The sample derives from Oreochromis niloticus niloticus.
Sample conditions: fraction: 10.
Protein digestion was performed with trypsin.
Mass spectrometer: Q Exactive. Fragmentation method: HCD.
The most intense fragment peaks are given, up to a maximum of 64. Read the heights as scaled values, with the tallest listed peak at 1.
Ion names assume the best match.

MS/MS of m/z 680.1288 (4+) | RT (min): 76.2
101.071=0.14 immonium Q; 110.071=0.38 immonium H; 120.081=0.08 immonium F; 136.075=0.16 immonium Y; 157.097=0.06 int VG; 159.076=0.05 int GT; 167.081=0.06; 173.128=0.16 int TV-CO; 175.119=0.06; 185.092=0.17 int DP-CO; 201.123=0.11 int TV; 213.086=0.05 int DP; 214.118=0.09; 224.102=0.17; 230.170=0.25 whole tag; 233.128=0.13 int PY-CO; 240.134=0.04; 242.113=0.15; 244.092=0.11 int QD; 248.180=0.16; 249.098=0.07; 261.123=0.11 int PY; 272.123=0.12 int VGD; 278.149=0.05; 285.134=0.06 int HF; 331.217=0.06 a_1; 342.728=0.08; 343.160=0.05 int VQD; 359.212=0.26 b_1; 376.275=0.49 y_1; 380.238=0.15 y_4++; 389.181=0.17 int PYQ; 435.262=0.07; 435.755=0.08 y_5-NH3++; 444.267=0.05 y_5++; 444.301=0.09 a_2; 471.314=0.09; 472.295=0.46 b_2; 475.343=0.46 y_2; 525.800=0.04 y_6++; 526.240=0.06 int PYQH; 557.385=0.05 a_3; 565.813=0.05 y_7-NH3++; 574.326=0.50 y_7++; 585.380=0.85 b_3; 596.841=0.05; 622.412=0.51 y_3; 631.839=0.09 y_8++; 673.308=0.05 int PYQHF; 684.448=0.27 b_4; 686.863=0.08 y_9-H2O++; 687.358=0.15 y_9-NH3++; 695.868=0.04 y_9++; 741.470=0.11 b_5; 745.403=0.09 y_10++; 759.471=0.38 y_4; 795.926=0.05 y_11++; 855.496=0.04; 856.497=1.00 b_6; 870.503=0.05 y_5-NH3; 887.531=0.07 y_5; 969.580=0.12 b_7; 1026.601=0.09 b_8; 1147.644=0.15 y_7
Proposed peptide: [TMT6plex]-EILVGDLGTTVQDPYQHFVK[TMT6plex] (99%)
Elemental formula: C119[13C]8H199N27[15N]2O36 | Bond coverage: 19 of 19 | Observed mass: 2716.486 Da | Residues the ladder does not order: none